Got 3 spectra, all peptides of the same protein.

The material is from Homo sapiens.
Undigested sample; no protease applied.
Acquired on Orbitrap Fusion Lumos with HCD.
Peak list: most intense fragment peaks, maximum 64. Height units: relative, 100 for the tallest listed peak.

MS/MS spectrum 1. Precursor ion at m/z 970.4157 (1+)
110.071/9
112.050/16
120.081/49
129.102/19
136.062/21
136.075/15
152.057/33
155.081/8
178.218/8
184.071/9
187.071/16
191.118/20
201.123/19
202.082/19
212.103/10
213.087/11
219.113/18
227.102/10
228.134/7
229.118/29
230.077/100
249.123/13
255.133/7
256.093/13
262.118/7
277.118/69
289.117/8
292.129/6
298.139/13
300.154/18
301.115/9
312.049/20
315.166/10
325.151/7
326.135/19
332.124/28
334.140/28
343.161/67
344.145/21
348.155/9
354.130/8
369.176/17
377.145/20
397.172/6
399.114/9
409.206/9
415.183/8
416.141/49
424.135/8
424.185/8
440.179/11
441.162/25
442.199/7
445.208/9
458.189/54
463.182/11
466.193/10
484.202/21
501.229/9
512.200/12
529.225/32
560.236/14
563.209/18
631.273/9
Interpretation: NDIDAFEF, 95%
Peak labels: 230.08 [b2], 277.12 [y2-H2O], 343.16 [b3], 458.19 [b4], 120.08 [imm. F], 529.23 [b5], 334.14 [int DAF], 441.16 [b4-NH3], 344.15 [int DID], 202.08 [a2], 300.15 [int IDA], 512.20 [b5-NH3], 440.18 [b4-H2O], 463.18 [int DAFE], 315.17 [a3], 348.16 [int AFE], 501.23 [a5], 424.19 [y3-H2O], 415.18 [int DIDA], 442.20 [y3]

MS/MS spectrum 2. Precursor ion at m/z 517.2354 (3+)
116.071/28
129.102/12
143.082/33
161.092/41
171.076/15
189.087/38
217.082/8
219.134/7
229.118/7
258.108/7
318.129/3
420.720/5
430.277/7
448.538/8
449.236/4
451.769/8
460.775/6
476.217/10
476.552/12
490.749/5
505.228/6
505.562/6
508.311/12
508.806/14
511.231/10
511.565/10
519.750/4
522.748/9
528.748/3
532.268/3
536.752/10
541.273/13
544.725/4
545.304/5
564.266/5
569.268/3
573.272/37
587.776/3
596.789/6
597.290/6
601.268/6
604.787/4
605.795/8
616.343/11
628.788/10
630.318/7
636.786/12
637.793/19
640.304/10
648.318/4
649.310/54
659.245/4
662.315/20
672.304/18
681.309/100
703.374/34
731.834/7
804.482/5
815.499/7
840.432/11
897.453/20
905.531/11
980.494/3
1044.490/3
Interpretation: STSETM[Oxidation]GHSADRLAA, 99%
Peak labels: 681.31 [y13²⁺], 649.31 [y13-CH4SO²⁺], 161.09 [y2], 189.09 [b2], 573.27 [y11²⁺], 703.37 [y7], 143.08 [y2-H2O], 897.45 [y9], 637.79 [y12²⁺], 672.30 [y13-H2O²⁺], 171.08 [b2-H2O], 541.27 [y11-CH4SO²⁺], 616.34 [y6], 840.43 [y8], 511.57 [prec-NH3³⁺], 628.79 [y12-H2O²⁺], 511.23 [prec-H2O³⁺], 522.75 [y10²⁺], 605.80 [y12-CH4SO²⁺], 217.08 [int SE], 430.28 [y4], 731.83 [y14²⁺], 258.11 [b3-H2O], 545.30 [y5], 564.27 [y11-H2O²⁺], 420.72 [y8²⁺], 490.75 [y10-CH4SO²⁺], 449.24 [y9²⁺], 980.49 [y10-CH4SO], 318.13 [int TSE], 1044.49 [y10]

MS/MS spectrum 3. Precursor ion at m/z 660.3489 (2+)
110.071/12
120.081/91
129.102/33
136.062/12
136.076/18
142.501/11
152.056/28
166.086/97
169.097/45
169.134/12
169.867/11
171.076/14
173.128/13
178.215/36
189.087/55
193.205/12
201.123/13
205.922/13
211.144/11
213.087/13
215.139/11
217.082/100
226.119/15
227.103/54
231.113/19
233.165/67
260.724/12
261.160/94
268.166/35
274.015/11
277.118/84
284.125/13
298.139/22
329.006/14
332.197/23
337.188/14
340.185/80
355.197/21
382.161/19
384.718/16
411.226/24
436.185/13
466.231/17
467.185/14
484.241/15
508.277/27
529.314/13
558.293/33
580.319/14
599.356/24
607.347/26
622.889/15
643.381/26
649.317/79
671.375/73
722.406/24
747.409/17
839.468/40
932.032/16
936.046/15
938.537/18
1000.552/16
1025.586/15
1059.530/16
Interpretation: FLAPELPAVSEF, 99%
Peak labels: 217.08 [int SE], 166.09 [y1], 261.16 [b2], 120.08 [imm. F], 277.12 [y2-H2O], 340.19 [int PEL], 649.32 [y6], 671.38 [b6], 233.17 [a2], 189.09 [int SE-CO], 227.10 [int PE], 169.10 [int AP], 839.47 [b8], 268.17 [int PAV], 558.29 [b5], 508.28 [int PELPA], 643.38 [a6], 607.35 [int PELPAV], 411.23 [int LAPE], 332.20 [b3], 298.14 [int APE], 355.20 [int PAVS], 382.16 [y3], 938.54 [b9], 1059.53 [y10], 484.24 [int PAVSE], 211.14 [int LP]

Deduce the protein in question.
Trifunctional enzyme subunit beta, mitochondrial (HADHB, P55084).

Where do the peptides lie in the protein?
FLAPELPAVSEF (206-217), STSETMGHSADRLAA (218-232), NDIDAFEF (371-378).

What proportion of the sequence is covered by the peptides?
That is 35 of 474 residues, so 7%.